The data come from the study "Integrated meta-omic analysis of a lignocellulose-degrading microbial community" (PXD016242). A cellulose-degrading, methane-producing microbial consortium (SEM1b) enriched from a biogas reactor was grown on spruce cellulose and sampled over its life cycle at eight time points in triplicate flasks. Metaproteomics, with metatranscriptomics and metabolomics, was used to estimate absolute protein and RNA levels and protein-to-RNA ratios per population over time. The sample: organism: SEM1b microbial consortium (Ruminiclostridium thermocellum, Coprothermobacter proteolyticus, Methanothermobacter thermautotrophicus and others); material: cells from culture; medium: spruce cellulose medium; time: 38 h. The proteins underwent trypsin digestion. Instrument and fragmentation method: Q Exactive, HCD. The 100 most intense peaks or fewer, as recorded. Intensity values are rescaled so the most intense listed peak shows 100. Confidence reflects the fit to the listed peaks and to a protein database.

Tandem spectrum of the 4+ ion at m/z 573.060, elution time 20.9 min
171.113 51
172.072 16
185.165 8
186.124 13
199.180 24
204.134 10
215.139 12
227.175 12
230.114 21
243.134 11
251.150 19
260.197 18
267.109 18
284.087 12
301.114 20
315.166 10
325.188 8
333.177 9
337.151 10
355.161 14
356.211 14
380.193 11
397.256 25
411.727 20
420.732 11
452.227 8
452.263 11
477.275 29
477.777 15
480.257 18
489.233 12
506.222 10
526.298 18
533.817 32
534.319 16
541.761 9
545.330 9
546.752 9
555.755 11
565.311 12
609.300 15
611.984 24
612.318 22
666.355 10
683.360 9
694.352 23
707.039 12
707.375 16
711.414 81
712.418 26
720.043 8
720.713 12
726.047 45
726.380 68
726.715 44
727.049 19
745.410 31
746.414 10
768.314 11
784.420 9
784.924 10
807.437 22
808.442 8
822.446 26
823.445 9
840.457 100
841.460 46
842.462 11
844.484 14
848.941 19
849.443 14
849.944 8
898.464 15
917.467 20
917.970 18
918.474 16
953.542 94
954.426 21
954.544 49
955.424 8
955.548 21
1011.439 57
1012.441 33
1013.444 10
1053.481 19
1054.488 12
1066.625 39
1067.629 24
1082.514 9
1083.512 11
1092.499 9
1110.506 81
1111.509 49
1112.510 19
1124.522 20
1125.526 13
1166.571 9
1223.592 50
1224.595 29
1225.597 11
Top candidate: LGATLHETEDGVIIEGKEHLK
Posterior probability: 99%
Not ruled out: nothing close
Chemical formula: C100H165N27O34
Theoretical neutral mass: 2288.2012 Da
Explained intensity: 66%
Cleavages seen: 14 of 20
Protein match: 3-phosphoshikimate 1-carboxyvinyltransferase (aroA, A3DGD9)
Organism: Acetivibrio thermocellus
Residues whose order the peaks leave open: T4-L5, T8-G11, G16-K17, L20-K21
Matched peaks: 840.457 y7, 953.542 y8, 711.414 y6, 726.380 y20+++ iso1, 171.113 b2, 1223.592 b12, 954.544 y8 iso1, 841.460 y7 iso1, 726.047 y20+++, 726.715 y20+++ iso2, 1066.625 y9, 533.817 y9++, 477.275 y8++, 1224.595 b12 iso1, 712.418 y6 iso1, 822.446 y7-H2O, 397.256 y3, 199.180 II-CO internal, 1067.629 y9 iso1, 611.984 y16+++, 612.318 y16+++ iso1, 230.114 GAT internal, 955.548 y8 iso2, 917.467 y16++, 411.727 y7-H2O++, 1124.522 b11, 848.941 y15++, 251.150 LH internal, 727.049 y20+++ iso3, 917.970 y16++ iso1, 526.298 y4, 260.197 y2, 267.109 HE internal, 534.319 y9++ iso1, 707.375 y19+++ iso1, 918.474 y16++ iso2, 477.777 y8++ iso1, 356.211 y6++, 849.443 y15++ iso1, 186.124 GK internal, 1125.526 b11 iso1, 227.175 II internal, 707.039 y19+++, 215.139 TL internal, 243.134 IE internal, 842.462 y7 iso2, 380.193 LHE internal, 1225.597 b12 iso2, 420.732 y7++, 784.924 y14++ iso1, 315.166 EGK internal, 823.445 y7-H2O iso1, 683.360 y18+++, 784.420 y14++, 325.188 b4-H2O, 849.944 y15++ iso2, 452.227 GKEH internal